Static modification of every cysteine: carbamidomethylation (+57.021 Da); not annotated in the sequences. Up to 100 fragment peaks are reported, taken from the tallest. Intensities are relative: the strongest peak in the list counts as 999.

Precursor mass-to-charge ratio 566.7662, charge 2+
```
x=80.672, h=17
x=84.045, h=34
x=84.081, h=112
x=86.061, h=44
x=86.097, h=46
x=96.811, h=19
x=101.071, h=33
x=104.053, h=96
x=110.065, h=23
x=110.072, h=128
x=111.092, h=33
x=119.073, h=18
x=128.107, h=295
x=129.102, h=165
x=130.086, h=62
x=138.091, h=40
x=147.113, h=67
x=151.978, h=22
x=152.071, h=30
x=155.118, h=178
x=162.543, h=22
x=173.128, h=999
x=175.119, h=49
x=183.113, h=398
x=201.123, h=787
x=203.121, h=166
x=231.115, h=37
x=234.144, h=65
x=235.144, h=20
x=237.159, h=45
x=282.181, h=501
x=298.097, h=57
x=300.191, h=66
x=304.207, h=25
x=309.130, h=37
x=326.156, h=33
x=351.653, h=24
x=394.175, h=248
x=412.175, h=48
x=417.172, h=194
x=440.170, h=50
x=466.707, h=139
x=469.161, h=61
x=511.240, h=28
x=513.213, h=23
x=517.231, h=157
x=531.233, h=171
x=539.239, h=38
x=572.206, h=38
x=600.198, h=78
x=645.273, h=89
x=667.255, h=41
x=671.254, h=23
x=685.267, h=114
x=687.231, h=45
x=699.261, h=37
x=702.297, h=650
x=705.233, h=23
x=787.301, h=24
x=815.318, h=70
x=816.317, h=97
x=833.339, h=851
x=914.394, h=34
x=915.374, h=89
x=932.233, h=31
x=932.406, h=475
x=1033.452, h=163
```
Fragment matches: 147.11 = y1+ +K | 234.14 = y2+ +S | 394.18 = y3+ +C | 531.23 = y4+ +H | 645.27 = y5+ +N | 702.30 = y6+ +G | 351.65 = y6++ | 833.34 = y7+ +M | 417.17 = y7++ | 932.41 = y8+ +V | 466.71 = y8++ | 1033.45 = y9+ +T | 517.23 = y9++ | 201.12 = b2+ +VT | 300.19 = b3+ +V | 129.10 = y1-H2O+ | 130.09 = y1-NH3+ | 685.27 = y6-NH3+ | 816.32 = y7-NH3+ | 914.39 = y8-H2O+ | 915.37 = y8-NH3+ | 183.11 = b2-H2O+ | 282.18 = b3-H2O+ | 173.13 = a2+ | 203.12 = int(VM-CO) | 231.12 = int(VM) | 298.10 = int(HC) | 309.13 = int(GNH) | 440.17 = int(MGNH) | 469.16 = int(GNHC) | 84.08 = imm K-NH3 | 104.05 = imm M | 110.07 = imm H
Best match: VTVMGNHCSK
Probability: 99%
Chemical formula: C45H77N15O15S2 | Error: +1.2 ppm | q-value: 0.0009 | Residues whose order the peaks leave open: none

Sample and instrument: Species listed for the study: Anaerostipes caccae and Pseudoramibacter alactolyticus. The sample: material: cells; time: mid-exponential phase. The proteins were cleaved with trypsin. Fragmentation by HCD; spectra measured on Q Exactive.